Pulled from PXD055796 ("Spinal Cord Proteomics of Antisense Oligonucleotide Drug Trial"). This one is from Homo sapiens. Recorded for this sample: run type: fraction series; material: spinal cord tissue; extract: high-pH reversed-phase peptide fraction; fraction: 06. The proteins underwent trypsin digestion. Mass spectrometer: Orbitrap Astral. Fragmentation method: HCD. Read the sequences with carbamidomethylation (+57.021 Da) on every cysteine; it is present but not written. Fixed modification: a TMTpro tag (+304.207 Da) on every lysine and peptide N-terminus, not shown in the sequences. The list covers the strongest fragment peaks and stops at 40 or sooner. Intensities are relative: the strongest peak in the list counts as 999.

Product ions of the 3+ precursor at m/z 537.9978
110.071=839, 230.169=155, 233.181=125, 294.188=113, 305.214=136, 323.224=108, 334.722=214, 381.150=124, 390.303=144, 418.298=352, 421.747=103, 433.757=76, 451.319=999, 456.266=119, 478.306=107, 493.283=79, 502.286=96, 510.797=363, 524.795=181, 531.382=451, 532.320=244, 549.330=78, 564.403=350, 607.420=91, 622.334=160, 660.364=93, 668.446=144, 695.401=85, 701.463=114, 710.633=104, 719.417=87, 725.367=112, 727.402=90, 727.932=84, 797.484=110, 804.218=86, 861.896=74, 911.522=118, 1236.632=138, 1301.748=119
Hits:
1) LLHENHLK [confident]
Modified residues: only the fixed ones
Formula: C61[13C]14H124N16[15N]4O18
Intensity explained: 63%
Bonds covered: 7 of 7
Stretches of unproven order: none
Annotated peaks:
110.071=839 = Imm-H, 230.169=155 = unknown, 233.181=125 = unknown, 294.188=113 = unknown, 305.214=136 = whole tag, 323.224=108 = unknown, 334.722=214 = b3++, 381.150=124 = int. HEN, 390.303=144 = a1, 418.298=352 = b1, 421.747=103 = unknown, 433.757=76 = unknown, 451.319=999 = y1, 456.266=119 = b5++, 478.306=107 = unknown, 493.283=79 = unknown, 502.286=96 = unknown, 510.797=363 = unknown, 524.795=181 = b6++, 531.382=451 = b2, 532.320=244 = p-NH3+++, 549.330=78 = unknown, 564.403=350 = y2, 607.420=91 = unknown, 622.334=160 = unknown, 660.364=93 = unknown, 668.446=144 = b3, 695.401=85 = unknown, 701.463=114 = y3, 710.633=104 = unknown, 719.417=87 = unknown, 725.367=112 = unknown, 727.402=90 = unknown, 727.932=84 = unknown, 797.484=110 = b4, 804.218=86 = unknown, 861.896=74 = unknown, 911.522=118 = b5, 1236.632=138 = unknown, 1301.748=119 = unknown